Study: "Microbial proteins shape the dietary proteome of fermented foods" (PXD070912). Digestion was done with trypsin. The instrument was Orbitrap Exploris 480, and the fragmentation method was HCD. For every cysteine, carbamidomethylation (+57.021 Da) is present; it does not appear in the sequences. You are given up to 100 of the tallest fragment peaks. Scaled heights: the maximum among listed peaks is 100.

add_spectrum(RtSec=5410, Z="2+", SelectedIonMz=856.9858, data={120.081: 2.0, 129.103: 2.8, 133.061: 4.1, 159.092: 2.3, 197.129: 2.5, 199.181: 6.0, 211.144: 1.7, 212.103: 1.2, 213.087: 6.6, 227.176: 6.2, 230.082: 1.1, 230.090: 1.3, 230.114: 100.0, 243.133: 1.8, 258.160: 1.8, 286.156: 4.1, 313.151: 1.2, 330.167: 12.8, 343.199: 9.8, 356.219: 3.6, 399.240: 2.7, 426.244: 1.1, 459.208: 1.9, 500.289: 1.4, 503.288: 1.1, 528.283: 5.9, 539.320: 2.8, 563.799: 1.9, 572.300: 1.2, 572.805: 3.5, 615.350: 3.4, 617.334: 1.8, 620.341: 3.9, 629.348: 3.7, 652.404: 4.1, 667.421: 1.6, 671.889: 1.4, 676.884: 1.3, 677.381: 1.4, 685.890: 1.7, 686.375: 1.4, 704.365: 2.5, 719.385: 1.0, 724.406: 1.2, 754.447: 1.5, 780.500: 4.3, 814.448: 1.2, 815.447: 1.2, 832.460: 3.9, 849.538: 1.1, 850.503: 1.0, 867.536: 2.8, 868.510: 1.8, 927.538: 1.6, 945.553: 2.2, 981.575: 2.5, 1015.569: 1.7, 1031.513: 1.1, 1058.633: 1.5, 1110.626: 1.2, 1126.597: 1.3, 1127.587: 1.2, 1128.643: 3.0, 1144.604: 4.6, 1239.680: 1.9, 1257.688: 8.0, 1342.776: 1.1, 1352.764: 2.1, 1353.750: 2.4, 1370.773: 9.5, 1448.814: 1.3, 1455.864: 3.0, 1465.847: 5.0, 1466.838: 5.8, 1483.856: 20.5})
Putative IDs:
- ILEFNSKPNTLLLPN (99%)
Modified residues: none | Formula: C79H129N19O23 | Monoisotopic mass: 1711.9509 Da | Precursor mass error: +3.6 ppm | Backbone bonds with an ion: 11 of 14 | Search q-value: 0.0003 | Measured neutral mass: 1711.957 Da
Peak identities:
120.081	immonium F
133.061	y1
199.181	a2
211.144	internal LP
212.103	y2-18
213.087	y2-17
227.176	b2
230.114	y2
243.133	internal LE
313.151	internal PNT
343.199	y3
356.219	b3
503.288	b4
539.320	internal PNTLL
563.799	b10-18^2
572.805	b10^2
617.334	b5
620.341	b11-18^2
629.348	b11^2
652.404	y6-18
676.884	b12-18^2
677.381	b12-17^2
685.890	b12^2
704.365	b6
814.448	b7-18
815.447	b7-18 M+1
832.460	b7
1126.597	b10-18
1127.587	b10-17
1144.604	b10
1239.680	b11-18
1257.688	b11
1342.776	a12
1352.764	b12-18
1353.750	b12-17
1370.773	b12
1455.864	a13
1465.847	b13-18
1466.838	b13-17
1483.856	b13